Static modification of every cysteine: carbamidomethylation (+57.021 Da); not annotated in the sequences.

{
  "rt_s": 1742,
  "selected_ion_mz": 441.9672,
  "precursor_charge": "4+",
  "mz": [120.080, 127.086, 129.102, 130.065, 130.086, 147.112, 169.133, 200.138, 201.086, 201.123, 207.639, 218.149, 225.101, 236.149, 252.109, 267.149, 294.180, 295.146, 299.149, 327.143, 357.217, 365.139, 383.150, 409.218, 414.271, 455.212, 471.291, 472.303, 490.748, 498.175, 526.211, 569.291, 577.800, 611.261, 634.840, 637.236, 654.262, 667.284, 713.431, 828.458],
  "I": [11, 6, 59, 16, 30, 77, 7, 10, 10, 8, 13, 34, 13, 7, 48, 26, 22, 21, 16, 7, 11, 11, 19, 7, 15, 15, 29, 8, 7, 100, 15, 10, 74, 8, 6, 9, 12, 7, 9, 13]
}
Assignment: HNMDIGT(-h2o)WDNKGPVAK
How sure: more likely than not
Neutral mass: 1763.840 Da
Fragment assignments:
mz,ion
129.102,y1-H2O
130.086,y1-NH3
147.112,y1
200.138,y2-H2O
201.123,y2-NH3
207.639,y4++
218.149,y2
236.149,y5++
252.109,b2
327.143,int(GT(-h2o)W)
357.217,y7++
365.139,b3-H2O
383.150,b3
414.271,y4
471.291,y5
498.175,b4
569.291,y11-NH3++
577.800,y11++
611.261,b5
667.284,b12-H2O++
713.431,y7
828.458,y8

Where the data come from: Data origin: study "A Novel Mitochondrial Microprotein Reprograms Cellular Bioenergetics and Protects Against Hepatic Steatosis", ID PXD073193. The sample under study is from Homo sapiens. The sample: extract: immunoprecipitate, in-gel tryptic digest. Protein cleavage by trypsin. Instrument: Orbitrap Exploris 480 (fragmentation by HCD).